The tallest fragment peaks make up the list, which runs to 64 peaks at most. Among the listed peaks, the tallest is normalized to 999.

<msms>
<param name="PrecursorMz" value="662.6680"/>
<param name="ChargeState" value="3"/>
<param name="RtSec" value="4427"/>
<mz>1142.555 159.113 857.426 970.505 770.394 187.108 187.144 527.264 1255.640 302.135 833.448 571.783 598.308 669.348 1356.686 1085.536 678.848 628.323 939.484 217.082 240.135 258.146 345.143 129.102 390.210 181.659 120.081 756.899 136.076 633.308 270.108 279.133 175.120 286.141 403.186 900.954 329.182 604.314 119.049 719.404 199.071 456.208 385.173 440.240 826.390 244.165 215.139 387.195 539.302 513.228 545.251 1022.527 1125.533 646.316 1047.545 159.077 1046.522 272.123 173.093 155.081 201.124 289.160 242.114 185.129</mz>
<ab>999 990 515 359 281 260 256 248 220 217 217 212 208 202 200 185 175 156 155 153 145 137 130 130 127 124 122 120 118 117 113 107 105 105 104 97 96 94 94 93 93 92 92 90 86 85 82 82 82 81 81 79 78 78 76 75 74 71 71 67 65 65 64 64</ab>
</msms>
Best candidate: SVDTAGVTIGDLSTAAHTNR
Confidence: confident
Mods: none
Chemical formula: C81H136N26O32
Explained intensity: 74%
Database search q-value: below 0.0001
Precursor neutral mass: 1984.982 Da
Residues the ladder does not order: S1-V2, G6-V7
Marked peaks: 175.120 is y1; 289.160 is y2; 390.210 is y3; 527.264 is y4; 598.308 is y5; 669.348 is y6; 770.394 is y7; 857.426 is y8; 970.505 is y9; 1085.536 is y10; 1142.555 is y11; 571.783 is y11²⁺; 1255.640 is y12; 628.323 is y12²⁺; 1356.686 is y13; 678.848 is y13²⁺; 756.899 is y15²⁺; 187.108 is b2; 302.135 is b3; 403.186 is b4; 1125.533 is y11-NH3; 385.173 is b4-H2O; 456.208 is b5-H2O; 513.228 is b6-H2O; 159.113 is a2; 155.081 is internal TA-H2O; 173.093 is internal TA; 187.144 is internal TI-CO; 199.071 is internal DT-H2O; 201.124 is internal VT; 215.139 is internal TI; 217.082 is internal DT; 240.135 is internal GVT-H2O; 258.146 is internal GVT; 286.141 is internal IGD; 329.182 is internal TAGV; 345.143 is internal DTAG

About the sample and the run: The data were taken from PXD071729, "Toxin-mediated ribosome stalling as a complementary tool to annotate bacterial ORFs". Source species: Mycobacterium tuberculosis H37Rv. Protease used: trypsin. Measurements were performed with Orbitrap Eclipse as the instrument.